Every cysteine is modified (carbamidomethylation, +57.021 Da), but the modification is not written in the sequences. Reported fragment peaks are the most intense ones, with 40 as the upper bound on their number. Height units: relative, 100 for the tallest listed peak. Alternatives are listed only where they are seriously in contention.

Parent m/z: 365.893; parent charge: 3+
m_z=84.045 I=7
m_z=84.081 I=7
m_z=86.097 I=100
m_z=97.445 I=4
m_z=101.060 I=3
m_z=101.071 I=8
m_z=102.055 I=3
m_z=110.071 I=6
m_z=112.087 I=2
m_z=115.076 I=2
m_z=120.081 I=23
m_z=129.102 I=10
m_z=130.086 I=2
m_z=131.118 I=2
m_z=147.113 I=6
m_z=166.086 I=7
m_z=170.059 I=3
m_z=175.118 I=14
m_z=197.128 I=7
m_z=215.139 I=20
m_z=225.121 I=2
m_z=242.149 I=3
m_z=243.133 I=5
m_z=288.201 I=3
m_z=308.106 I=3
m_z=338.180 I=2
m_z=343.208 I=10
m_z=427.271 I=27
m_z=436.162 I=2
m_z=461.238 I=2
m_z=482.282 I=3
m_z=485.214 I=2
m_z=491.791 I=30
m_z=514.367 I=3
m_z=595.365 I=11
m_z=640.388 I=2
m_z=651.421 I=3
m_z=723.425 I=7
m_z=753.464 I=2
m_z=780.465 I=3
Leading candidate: LELQLRPAR
Estimated confidence: very strong
Mods: none
Molecular formula: C48H86N16O13
Theoretical neutral mass: 1094.6560 Da
Matched intensity: 70%
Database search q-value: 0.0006
Precursor neutral mass: 1094.657 Da
Order not shown by the fragments: L3-R6, P7-A8
Labelled peaks:
- y(1) +R, 175.118
- y(3) +PA, 343.208
- y(7)^2, 427.271
- y(8)^2 +E, 491.791
- b(2) +LE, 243.133
- b(6), 753.464
- y(4)-17, 482.282
- y(5)-17, 595.365
- y(6)-17, 723.425
- b(2)-18, 225.121
- a(2), 215.139
- internal-LQ, 242.149
- imm. E-18, 84.045
- imm. L/I, 86.097
- imm. Q, 101.071
- imm. E, 102.055
- imm. R-17, 112.087

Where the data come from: The protease here was trypsin. The measurements were made on Q Exactive Plus.